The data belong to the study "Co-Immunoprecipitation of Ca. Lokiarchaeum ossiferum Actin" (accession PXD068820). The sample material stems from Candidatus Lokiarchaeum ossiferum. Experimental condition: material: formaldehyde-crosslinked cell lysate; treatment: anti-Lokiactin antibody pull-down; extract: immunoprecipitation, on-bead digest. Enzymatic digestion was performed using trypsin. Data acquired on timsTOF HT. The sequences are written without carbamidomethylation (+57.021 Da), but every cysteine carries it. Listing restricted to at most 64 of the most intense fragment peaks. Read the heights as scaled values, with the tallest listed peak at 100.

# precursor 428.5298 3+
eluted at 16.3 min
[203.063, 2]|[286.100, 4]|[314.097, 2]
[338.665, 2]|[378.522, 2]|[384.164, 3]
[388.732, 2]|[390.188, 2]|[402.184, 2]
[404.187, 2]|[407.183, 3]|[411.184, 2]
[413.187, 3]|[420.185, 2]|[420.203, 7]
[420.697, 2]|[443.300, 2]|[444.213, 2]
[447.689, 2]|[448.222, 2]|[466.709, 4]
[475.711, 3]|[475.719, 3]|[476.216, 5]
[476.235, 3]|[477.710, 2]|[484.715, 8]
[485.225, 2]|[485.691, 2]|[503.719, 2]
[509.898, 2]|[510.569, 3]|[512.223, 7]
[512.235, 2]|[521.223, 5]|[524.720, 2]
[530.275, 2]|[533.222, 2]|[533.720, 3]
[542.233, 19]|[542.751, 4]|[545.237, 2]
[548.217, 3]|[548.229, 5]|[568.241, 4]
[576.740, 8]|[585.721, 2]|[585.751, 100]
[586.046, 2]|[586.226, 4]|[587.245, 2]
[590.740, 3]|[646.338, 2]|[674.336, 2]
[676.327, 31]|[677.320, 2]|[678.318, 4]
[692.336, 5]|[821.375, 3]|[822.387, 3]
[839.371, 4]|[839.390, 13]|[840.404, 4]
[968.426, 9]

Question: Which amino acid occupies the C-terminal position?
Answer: Glutamate (E)

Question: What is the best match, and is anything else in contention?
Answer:
#1 LSDEYKRDEE: 99%

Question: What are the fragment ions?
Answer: 338.665: y5++, 420.203: y6++, 475.711: y7-H2O++, 484.715: y7++, 533.222: y8-H2O++, 533.720: y8-NH3++, 542.233: y8++, 548.229: y4+, 576.740: y9-H2O++, 585.751: y9++, 676.327: y5+, 821.375: y6-H2O+, 839.390: y6+, 968.426: y7+

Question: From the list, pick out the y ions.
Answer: y4, y5, y6, y7, y8 and y9.

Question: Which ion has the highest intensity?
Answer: Assignment for m/z 585.751: y9++, i.e. the last 9 residues (SDEYKRDEE), charge 2+.

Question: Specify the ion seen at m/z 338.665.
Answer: m/z 338.665 is y5++: the last 5 residues (KRDEE), charge 2+.

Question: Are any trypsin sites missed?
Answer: Missed after K6 and R7; count 2.